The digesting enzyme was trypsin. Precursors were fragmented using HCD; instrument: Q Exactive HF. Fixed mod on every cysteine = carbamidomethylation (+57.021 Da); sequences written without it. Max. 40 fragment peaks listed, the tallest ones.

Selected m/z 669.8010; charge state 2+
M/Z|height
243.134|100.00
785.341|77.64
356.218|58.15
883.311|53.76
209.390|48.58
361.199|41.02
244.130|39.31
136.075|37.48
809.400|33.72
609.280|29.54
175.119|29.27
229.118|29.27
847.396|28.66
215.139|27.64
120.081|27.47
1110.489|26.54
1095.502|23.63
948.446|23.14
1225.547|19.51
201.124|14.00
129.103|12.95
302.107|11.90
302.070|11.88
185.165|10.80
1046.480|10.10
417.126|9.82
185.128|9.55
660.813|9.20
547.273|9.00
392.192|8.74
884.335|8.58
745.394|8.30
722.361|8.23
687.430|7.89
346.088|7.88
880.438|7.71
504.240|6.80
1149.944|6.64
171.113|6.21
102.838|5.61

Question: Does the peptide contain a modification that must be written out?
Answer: The answer is yes: oxidation on M10.

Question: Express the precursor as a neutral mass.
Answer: The calculation (m/z − 1.00728) × 2 returns 1337.587 Da.

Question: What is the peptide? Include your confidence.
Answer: IDDDASLTWM(ox)R, probability 0.98

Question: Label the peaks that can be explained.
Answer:
- 809.40: y(6)
- 609.28: y(4)
- 175.12: y(1)
- 229.12: b(2)
- 1110.49: y(9)
- 201.12: a(2)
- 745.39: y(6)-64
- 722.36: y(5)
- 880.44: y(7)

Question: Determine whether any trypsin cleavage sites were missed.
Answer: Missed sites: 0.

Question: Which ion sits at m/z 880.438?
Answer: The signal at m/z 880.438 is annotated y(7): the last 7 residues (ASLTWMR), charge 1+.

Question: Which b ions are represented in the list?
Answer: b2.